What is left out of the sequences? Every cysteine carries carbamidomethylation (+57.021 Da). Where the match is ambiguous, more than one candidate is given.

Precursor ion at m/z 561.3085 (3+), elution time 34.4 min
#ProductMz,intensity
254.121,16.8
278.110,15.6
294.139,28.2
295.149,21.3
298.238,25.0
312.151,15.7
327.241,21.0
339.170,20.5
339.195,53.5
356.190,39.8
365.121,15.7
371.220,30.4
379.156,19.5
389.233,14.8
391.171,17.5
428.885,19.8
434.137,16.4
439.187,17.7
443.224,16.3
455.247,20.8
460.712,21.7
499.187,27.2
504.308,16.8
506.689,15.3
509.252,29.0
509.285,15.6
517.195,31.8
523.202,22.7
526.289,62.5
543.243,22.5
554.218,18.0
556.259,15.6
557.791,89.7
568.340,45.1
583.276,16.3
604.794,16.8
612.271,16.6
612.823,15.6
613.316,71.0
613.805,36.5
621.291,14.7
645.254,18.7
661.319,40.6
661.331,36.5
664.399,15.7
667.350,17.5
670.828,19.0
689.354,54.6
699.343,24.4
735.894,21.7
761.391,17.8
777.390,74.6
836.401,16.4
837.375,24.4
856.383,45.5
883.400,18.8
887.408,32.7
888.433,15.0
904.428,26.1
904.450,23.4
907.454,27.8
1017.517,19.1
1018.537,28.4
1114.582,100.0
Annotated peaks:
356.190	internal-LNQ
371.220	y3-H2O
379.156	internal-QSY
389.233	y3
517.195	internal-SYHE
526.289	y4
557.791	y9++
568.340	b5
612.823	y10-H2O++
613.316	y10-NH3++
689.354	y5
887.408	y7-NH3
904.450	y7
1017.517	y8
1114.582	y9
Peptide candidates:
1. LVLNQPLQSYHELK (confidence 90%)
Modified residues: none
Chemical formula: C77H124N20O22
Theoretical neutral mass: 1680.9199 Da
Precursor error: -9.6 ppm
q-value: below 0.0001

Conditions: Sample details: organism: Macaca fascicularis; material: sperm. Digested with trypsin. The experiment used timsTOF Pro as its mass spectrometer.